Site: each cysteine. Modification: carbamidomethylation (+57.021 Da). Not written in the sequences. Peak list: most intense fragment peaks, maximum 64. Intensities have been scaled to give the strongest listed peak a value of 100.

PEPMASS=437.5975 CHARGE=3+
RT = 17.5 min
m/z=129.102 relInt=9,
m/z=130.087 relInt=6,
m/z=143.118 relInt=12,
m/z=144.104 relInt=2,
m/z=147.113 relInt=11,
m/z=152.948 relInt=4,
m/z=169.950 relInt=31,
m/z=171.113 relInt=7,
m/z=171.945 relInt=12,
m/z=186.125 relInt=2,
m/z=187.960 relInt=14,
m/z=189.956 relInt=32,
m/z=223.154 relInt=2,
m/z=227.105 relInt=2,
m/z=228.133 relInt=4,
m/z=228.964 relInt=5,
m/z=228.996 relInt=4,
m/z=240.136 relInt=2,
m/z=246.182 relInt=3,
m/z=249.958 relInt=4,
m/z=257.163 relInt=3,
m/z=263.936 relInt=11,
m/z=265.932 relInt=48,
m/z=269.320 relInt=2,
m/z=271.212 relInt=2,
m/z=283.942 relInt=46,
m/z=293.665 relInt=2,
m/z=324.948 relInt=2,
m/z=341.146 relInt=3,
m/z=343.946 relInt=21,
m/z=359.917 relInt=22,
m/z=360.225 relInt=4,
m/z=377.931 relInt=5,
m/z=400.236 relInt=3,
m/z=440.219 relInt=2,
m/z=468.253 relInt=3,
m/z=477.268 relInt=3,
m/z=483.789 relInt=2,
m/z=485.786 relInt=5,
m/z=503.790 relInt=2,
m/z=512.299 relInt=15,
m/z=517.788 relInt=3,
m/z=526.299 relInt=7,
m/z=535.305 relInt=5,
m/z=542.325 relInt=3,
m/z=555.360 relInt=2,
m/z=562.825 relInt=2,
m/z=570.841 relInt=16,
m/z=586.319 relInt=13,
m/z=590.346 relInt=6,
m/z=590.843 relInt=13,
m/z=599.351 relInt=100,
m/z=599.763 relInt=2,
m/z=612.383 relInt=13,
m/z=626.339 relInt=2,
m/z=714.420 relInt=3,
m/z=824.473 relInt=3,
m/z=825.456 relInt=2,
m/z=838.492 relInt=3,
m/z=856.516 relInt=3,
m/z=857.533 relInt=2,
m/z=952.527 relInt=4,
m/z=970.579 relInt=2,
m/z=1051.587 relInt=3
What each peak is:
y1: 147.113
y2: 246.182
y3: 360.225
y5: 586.319
y5++: 293.665
y6: 714.420
y7: 856.516
y8: 970.579
y8++: 485.786
y9++: 542.325
y10++: 570.841
y11++: 599.351
b2: 171.113
b3: 228.133
y1-H2O: 129.102
y1-NH3: 130.087
y8-NH3++: 477.268
y11-H2O++: 590.346
y11-NH3++: 590.843
a2: 143.118
int(PEN): 341.146
Likeliest peptide: IGGINK[+14.0157]KPENVK 0.80; alternatively IGGINKK[+14.0157]PENVK 0.05
Localization is not certain.

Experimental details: Recorded for this sample: organism: Metallosphaera javensis and Candidatus Micrarchaeota ARM-1; material: whole cells; treatment: co-culture with symbiont ARM-1. Digest: trypsin. Spectra were recorded on Orbitrap Exploris 480 using HCD fragmentation.